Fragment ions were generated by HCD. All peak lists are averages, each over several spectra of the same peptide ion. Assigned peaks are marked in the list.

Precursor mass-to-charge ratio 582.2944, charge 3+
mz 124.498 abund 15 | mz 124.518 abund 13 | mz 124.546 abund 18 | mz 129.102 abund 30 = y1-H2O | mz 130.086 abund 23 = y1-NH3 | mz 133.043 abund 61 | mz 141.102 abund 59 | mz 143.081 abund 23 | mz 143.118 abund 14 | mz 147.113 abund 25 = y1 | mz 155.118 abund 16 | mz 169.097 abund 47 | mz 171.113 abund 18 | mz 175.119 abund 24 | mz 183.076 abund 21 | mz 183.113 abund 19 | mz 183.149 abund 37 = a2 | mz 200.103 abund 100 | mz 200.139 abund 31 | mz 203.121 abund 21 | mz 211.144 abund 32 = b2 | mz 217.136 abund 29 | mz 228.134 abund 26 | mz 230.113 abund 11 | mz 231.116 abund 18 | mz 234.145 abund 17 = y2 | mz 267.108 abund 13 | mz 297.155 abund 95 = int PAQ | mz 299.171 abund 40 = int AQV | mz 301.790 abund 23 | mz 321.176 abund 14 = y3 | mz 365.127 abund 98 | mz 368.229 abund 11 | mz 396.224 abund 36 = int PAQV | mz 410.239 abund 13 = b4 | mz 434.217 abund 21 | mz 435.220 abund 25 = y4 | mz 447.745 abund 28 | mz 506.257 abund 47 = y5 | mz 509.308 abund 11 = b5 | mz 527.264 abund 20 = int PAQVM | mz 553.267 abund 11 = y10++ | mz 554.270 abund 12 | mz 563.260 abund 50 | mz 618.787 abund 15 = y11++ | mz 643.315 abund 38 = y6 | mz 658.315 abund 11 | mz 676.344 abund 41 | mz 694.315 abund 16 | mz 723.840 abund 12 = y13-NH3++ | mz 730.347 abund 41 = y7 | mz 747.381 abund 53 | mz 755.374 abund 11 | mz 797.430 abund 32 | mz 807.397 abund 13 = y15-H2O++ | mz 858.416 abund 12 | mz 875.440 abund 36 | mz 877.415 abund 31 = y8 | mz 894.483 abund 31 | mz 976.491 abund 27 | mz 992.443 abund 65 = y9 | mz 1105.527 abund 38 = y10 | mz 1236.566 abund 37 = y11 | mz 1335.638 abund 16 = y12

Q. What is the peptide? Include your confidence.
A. LPAQVMIDFSHANSSK (0.99)

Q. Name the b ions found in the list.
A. b2, b4 and b5.